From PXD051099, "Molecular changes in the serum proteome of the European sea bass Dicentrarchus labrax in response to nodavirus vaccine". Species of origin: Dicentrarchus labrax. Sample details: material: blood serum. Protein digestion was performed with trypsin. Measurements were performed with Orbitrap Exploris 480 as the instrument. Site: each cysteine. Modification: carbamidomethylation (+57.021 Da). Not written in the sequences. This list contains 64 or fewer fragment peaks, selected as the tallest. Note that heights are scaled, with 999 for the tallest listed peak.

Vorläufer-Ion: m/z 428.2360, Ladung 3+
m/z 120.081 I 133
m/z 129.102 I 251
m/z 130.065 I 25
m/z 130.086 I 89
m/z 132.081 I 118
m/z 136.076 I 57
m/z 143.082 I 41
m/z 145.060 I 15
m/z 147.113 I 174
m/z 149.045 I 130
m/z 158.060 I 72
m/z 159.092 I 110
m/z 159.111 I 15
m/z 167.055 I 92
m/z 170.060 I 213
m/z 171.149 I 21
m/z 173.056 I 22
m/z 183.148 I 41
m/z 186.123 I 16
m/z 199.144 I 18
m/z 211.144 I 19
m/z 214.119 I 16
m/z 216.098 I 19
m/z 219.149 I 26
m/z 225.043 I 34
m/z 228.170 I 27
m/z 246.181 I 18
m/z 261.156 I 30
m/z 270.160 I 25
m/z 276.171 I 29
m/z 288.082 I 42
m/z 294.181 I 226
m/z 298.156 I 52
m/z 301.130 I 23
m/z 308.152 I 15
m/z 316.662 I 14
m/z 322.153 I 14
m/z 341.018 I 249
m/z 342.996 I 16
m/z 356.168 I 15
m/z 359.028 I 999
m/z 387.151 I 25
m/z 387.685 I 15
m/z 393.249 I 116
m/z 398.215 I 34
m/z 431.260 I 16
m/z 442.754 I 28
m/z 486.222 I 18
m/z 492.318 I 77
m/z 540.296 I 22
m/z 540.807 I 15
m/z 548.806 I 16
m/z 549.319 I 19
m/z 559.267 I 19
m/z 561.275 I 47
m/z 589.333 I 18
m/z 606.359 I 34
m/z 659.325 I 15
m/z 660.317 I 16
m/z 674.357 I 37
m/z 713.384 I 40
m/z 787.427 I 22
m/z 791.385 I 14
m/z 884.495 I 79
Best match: WKFNTNVVFK
Confidence: 99%
Mods: none
Theoretical neutral mass: 1281.6870 Da
Matched intensity: 33%
Bonds covered: 6 of 9
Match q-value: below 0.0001
Organism: Dicentrarchus labrax
What each peak is:
147.113	y1
294.181	y2
393.249	y3
492.318	y4
606.359	y5
548.806	y9(2+)
791.385	b6
129.102	y1-H2O
130.086	y1-NH3
276.171	y2-H2O
589.333	y5-NH3
540.296	y9-NH3(2+)
298.156	b2-NH3
559.267	b4-NH3
659.325	b5-H2O
660.317	b5-NH3
387.685	b6-NH3(2+)
120.081	immonium F
159.092	immonium W